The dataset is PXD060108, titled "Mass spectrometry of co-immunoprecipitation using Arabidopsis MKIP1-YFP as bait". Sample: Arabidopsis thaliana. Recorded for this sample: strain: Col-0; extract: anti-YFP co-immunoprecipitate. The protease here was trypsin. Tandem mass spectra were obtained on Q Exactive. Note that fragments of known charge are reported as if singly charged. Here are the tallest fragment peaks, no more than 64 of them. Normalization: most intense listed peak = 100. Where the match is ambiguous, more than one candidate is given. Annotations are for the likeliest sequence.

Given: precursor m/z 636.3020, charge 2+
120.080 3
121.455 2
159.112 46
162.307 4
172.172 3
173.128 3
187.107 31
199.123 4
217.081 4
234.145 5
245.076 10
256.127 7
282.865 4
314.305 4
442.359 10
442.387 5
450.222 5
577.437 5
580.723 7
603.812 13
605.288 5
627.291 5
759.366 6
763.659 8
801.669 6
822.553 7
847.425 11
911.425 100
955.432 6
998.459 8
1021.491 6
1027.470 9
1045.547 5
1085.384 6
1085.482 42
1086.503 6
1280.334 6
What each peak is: 234.145: y(2) +SK | 911.425: y(8) | 998.459: y(9) +S | 1085.482: y(10) +S | 187.107: b(2) +SV | 605.288: b(6) | 847.425: y(8)-CH4SO | 1021.491: y(10)-CH4SO | 256.127: b(3)-H2O | 159.112: a(2) | 627.291: precursor-H2O(2+) | 120.080: immonium F
Interpretation: SVSSPFM[Oxidation]NTASK - 0.90
Monoisotopic mass: 1270.5864 Da; Precursor mass error: +2.4 ppm; Matched intensity: 65%; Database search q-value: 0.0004; Residues whose order the peaks leave open: S1-V2, P5-F6, M7-A10, S11-K12